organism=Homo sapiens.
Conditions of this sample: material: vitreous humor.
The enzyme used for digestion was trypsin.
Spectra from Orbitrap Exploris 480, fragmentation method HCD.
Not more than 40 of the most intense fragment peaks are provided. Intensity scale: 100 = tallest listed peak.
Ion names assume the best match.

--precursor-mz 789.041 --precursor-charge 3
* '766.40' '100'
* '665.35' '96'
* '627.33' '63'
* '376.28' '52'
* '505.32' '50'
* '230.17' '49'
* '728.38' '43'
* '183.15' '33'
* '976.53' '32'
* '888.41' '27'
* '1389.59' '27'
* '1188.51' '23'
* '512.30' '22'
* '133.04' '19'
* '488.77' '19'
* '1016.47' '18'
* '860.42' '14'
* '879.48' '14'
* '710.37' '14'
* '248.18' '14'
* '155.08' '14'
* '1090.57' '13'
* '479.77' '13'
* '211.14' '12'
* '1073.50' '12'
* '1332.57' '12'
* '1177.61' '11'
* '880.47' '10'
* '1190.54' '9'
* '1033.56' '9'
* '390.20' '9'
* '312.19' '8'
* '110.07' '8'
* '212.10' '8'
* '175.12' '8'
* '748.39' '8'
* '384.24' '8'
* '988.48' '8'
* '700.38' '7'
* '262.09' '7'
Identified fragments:
376.28,y1
505.32,y2
665.35,y3
766.40,y4
879.48,y5
976.53,y6
488.77,y6^2+
1033.56,y7
1090.57,y8
1177.61,y9
384.24,b2
512.30,b3
627.33,b4
728.38,b5
888.41,b6
1016.47,b7
1188.51,b9
1332.57,b11
1389.59,b12
748.39,y4-H2O
479.77,y6-H2O^2+
710.37,b5-H2O
700.38,a5
860.42,a6
988.48,a7
155.08,GP internal
183.15,PL-CO internal
211.14,PL internal
212.10,GGP internal
262.09,TC(+57.02) internal
312.19,PLT internal
133.04,immonium C(cam)
230.17,whole tag
Top candidate: (+229.16)-PGQDTC(+57.02)QGDSGGPLTC(+57.02)EK(+229.16)
Estimated confidence: very high, 99%
Alternatives: none
Formula: C90[13C]8H159N25[15N]2O36S2 | Calculated monoisotopic mass: 2364.1092 Da | Share of listed intensity explained: 92% | Backbone bonds with an ion: 15 of 17 | Protein: Factor VII-activating protease (HABP2, Q14520) | Observed mass: 2364.101 Da | Residues whose order the peaks leave open: P1-G2, G8-D9